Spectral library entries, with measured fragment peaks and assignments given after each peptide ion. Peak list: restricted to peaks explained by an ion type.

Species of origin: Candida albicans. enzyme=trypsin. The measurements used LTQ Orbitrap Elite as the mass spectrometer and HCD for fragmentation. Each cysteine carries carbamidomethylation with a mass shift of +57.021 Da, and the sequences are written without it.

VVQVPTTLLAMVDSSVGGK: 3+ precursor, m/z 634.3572
	101.072;75 (immonium Q)
	104.054;69 (immonium M)
	129.103;100 (y1-H2O)
	130.087;34 (y1-NH3)
	147.114;59 (y1)
	171.150;81 (a2)
	199.146;52 (b2)
	261.158;91 (y3)
	327.205;96 (b3)
	360.226;34 (y4)
	413.242;25 (internal PTTL)
	534.293;49 (y6)
	649.317;86 (y7)
	730.386;41 (y8-H2O)
	748.385;78 (y8)
	879.427;59 (y9)
	950.470;55 (y10)
	1063.539;24 (y11)
Confidence: near certain, 99%

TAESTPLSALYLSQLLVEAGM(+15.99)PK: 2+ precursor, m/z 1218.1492
	129.103;52 (y1-H2O)
	136.077;87 (immonium Y)
	145.098;68 (a2)
	147.114;85 (y1)
	173.093;100 (b2)
	244.167;58 (y2)
	280.168;42 (internal PLS-H2O)
	298.178;48 (internal PLS)
	300.157;51 (internal VEA)
	302.137;68 (b3)
	369.215;65 (internal PLSA)
	448.224;53 (y4)
	472.204;46 (b5-H2O)
	519.258;50 (y5)
	648.302;95 (y6)
	747.379;40 (y7)
	860.456;42 (y8)
	1124.629;38 (y11-CH4SO)
	1188.640;64 (y11)
	1301.716;41 (y12)
Confidence: near certain, 99%

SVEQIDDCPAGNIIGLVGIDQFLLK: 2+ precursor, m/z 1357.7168
	101.072;12 (immonium Q)
	120.082;15 (immonium F)
	129.067;18 (internal AG)
	129.103;13 (y1-H2O)
	147.114;22 (y1)
	159.114;42 (a2)
	187.109;39 (b2)
	240.100;49 (internal EQ-H2O)
	242.152;11 (internal QI)
	244.094;20 (internal DQ)
	258.111;60 (internal EQ)
	260.198;22 (y2)
	298.141;11 (b3-H2O)
	316.153;30 (b3)
	340.163;22 (internal PAGN)
	353.184;13 (internal EQI-H2O)
	357.179;20 (internal VEQ)
	371.197;10 (internal EQI)
	373.283;19 (y3)
	391.094;13 (internal DDC)
	391.164;14 (internal DQF)
	444.156;10 (internal DCPA)
	444.211;69 (b4)
	453.249;17 (internal PAGNI)
	472.205;11 (internal QIDD)
	520.352;25 (y4)
	529.301;12 (a5)
	557.301;24 (b5)
	566.331;19 (internal PAGNII)
	648.414;28 (y5)
	763.443;48 (y6)
	876.519;12 (y7)
	929.373;13 (b8-H2O)
	933.548;100 (y8)
	947.387;15 (b8)
	1032.610;42 (y9)
	1145.700;15 (y10)
	1202.722;92 (y11)
	1315.813;49 (y12)
	1599.953;25 (y15)
	1768.045;64 (y17)
Confidence: near certain, 99%

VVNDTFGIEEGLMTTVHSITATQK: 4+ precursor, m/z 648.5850
	101.072;19 (immonium Q)
	102.056;88 (immonium E)
	104.054;47 (immonium M)
	110.072;28 (immonium H)
	120.082;100 (immonium F)
	129.103;57 (y1-H2O)
	130.087;23 (y1-NH3)
	143.119;53 (internal GI-CO)
	147.114;43 (y1)
	171.114;24 (internal GI)
	171.150;67 (a2)
	173.130;12 (internal TV-CO)
	187.073;12 (internal EG)
	199.145;34 (b2)
	201.125;14 (internal TV)
	230.078;20 (internal ND)
	231.098;18 (internal EE-CO)
	241.083;32 (internal EE-H2O)
	243.135;14 (internal IE)
	257.162;15 (y2-H2O)
	258.146;26 (y2-NH3)
	259.093;20 (internal EE)
	275.173;14 (y2)
	300.157;17 (internal GIE)
	306.146;12 (internal TFG)
	313.116;27 (internal NDT-H2O)
	331.126;18 (internal NDT)
	376.222;20 (y3)
	411.189;11 (b4-NH3)
	443.246;28 (y8++)
	447.264;15 (y4)
	529.265;18 (b5)
	543.303;17 (y10++)
	548.309;24 (y5)
	593.828;45 (y11++)
	659.349;50 (y12++)
	661.397;13 (y6)
	715.346;12 (b7-H2O)
	733.356;32 (b7)
	744.403;37 (y14++)
	748.426;45 (y7)
	808.924;17 (y15++)
	809.422;19 (y15++ 13C)
	846.437;10 (b8)
	864.445;11 (y16-H2O++)
	873.446;19 (y16++)
	885.483;61 (y8)
	984.553;17 (y9)
	1085.604;18 (y10)
	1186.655;21 (y11)
Confidence: near certain, 99%